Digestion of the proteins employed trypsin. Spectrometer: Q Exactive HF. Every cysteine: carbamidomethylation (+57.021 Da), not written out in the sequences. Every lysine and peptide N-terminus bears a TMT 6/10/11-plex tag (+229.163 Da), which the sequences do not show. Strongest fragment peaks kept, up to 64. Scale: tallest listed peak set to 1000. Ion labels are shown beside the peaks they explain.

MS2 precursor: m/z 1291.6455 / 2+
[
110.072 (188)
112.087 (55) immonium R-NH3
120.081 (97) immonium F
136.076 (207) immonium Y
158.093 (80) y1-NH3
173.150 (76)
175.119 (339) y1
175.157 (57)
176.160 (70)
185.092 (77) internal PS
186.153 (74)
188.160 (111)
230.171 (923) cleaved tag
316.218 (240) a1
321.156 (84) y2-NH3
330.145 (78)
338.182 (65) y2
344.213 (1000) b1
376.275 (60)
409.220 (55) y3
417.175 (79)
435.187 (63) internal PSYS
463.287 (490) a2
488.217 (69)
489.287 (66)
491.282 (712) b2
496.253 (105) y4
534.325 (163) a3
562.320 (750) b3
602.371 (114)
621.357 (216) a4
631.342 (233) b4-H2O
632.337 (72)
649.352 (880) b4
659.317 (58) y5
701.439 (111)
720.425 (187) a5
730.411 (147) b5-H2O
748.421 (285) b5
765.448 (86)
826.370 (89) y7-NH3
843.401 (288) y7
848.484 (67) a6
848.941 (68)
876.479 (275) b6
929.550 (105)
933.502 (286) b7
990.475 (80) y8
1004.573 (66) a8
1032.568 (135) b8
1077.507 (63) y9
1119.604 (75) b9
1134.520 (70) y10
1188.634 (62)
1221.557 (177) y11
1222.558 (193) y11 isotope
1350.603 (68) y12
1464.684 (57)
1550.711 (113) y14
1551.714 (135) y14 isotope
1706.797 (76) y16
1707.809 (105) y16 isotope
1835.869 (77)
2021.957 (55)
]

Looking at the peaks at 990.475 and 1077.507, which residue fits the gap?
Peak-to-peak difference 87.032; matches serine (S), residue mass 87.032.

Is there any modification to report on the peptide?
No.

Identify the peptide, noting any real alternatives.
NFASVQGVSLESGSFPSYSAYR
Probability correct: 99%

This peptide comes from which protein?
Collagen alpha-1(XII) chain (Col12a1, Q60847), residues 2535 to 2556.